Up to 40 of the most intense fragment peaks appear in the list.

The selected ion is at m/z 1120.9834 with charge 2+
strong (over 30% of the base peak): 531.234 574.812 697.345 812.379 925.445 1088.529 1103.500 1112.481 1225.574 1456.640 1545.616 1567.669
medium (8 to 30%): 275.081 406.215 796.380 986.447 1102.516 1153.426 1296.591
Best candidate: GPDNC(cam)IQC(cam)AHYIDGPHC(cam)VK
ID confidence: very high
Not ruled out: none
Modified residues: carbamidomethylation on C5, carbamidomethylation on C8 and carbamidomethylation on C17
Calculated monoisotopic mass: 2239.9561 Da
Share of listed intensity explained: 68%
Bond coverage: 9 of 18
Organism: Homo sapiens
Measured neutral mass: 2239.952 Da
Fragment assignments: {"275.081": "NC(cam) internal", "406.215": "y3", "697.345": "y6", "812.379": "y7", "925.445": "y8", "986.447": "y16++", "1088.529": "y9", "1112.481": "p-NH3++", "1225.574": "y10", "1296.591": "y11", "1456.640": "y12", "1567.669": "y13-NH3"}

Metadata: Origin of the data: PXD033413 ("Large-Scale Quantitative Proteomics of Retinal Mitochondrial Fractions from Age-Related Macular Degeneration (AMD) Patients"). The sample under study is from Homo sapiens. Proteins were subjected to digestion with trypsin. Run on Orbitrap Fusion Lumos.